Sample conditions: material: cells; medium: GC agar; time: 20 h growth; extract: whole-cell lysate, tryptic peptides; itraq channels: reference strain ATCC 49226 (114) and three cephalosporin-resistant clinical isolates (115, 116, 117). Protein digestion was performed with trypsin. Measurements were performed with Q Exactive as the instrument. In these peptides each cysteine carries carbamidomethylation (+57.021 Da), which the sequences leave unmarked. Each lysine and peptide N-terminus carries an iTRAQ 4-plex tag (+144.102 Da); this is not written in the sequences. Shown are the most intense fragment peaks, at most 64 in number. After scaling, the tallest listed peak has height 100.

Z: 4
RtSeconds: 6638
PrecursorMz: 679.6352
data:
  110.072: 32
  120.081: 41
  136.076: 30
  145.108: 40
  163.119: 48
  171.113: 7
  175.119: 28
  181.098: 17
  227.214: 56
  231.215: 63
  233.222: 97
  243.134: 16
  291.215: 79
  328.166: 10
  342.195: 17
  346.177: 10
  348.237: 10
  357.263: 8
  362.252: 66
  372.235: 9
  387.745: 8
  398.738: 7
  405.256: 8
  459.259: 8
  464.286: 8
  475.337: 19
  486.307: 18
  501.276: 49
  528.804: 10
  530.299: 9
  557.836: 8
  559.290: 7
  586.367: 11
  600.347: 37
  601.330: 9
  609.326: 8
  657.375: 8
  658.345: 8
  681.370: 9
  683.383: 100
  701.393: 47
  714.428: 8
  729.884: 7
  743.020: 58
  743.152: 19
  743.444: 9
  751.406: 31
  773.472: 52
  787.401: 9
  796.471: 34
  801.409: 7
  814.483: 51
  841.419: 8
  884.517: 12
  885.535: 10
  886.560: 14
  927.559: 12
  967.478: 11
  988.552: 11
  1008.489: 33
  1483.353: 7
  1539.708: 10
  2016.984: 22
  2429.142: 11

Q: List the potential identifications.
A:
1. VGAEVTILEAAPTFLAAADQQIAK (confidence 0.99)

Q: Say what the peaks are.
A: y1+ (291.215) | y2+ (362.252) | y3+ (475.337) | y7++ (459.259) | y8+ (988.552) | y9++ (530.299) | b3+ (372.235) | b4+ (501.276) | b5+ (600.347) | b6+ (701.393) | b7+ (814.483) | b8+ (927.559) | y4-NH3+ (586.367) | y5-NH3+ (714.428) | b6-H2O+ (683.383) | b7-H2O+ (796.471) | int. PTF-H2O (328.166) | int. PTF (346.177) | int. PTFLAA (601.330) | immonium F (120.081) | tag ion (145.108)